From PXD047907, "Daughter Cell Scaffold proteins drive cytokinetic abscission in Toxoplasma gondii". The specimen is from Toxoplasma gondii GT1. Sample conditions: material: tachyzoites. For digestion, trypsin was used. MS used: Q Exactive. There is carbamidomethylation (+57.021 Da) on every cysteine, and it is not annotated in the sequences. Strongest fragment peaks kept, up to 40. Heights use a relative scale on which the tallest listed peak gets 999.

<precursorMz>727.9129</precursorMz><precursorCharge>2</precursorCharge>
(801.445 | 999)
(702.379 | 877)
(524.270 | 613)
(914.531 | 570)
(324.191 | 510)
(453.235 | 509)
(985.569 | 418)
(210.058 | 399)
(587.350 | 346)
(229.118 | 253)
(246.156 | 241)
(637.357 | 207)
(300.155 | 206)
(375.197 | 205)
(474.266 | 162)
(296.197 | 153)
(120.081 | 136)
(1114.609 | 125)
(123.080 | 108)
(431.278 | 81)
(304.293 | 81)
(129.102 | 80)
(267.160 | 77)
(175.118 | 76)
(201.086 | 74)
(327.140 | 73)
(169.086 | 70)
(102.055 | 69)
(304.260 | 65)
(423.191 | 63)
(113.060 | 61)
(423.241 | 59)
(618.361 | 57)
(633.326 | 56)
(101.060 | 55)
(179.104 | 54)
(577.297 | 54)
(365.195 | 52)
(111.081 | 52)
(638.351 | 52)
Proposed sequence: QLVEALVDLVEAR, 99%
Mods: none | Chemical formula: C64H111N17O21 | Calculated mass: 1453.8140 Da | Precursor error: -1.9 ppm | Explained intensity: 77% | Protein's organism: Toxoplasma gondii | Measured neutral mass: 1453.811 Da | Residues the ladder does not order: Q1-V3
Labelled peaks:
y1 175.118
y2 246.156
y3 375.197
y4 474.266
y5 587.350
y6 702.379
y7 801.445
y8 914.531
y9 985.569
y10 1114.609
b3-17 324.191
b4-17 453.235
b5-17 524.270
b6-17 637.357
int(EA) 201.086
int(VE) 229.118
int(VEA) 300.155
imm E 102.055